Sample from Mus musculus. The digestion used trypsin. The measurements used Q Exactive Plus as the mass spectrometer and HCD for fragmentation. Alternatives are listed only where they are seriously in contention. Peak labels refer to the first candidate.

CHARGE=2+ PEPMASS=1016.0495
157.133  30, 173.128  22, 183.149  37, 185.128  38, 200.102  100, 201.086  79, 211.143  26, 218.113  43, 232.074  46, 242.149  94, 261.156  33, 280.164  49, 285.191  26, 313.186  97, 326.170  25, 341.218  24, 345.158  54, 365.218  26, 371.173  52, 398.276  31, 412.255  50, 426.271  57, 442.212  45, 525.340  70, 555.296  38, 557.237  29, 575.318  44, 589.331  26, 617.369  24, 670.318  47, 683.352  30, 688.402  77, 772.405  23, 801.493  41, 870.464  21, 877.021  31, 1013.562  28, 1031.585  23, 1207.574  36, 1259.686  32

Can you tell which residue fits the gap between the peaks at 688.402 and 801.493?
A residue mass of 113.084, that of leucine or isoleucine (L/I), matches the observed gap of 113.091.

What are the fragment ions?
218.113 -> y2, 772.405 -> y7, 185.128 -> b2, 242.149 -> b3, 313.186 -> b4, 426.271 -> b5, 525.340 -> b6, 688.402 -> b7, 801.493 -> b8, 1031.585 -> b10, 1259.686 -> b12, 200.102 -> y2-H2O, 201.086 -> y2-NH3, 1013.562 -> b10-H2O, 157.133 -> a2, 285.191 -> a4, 398.276 -> a5, 183.149 -> internal PI-CO, 211.143 -> internal PI, 232.074 -> internal C(cam)A, 326.170 -> internal IDP, 341.218 -> internal GAIV, 345.158 -> internal IC(cam)A, 371.173 -> internal PIC(cam), 442.212 -> internal PIC(cam)A, 555.296 -> internal PIC(cam)AL, 683.352 -> internal PIC(cam)ALQ

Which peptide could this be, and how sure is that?
1. ALGAIVYITEIDPIC(cam)ALQA	0.99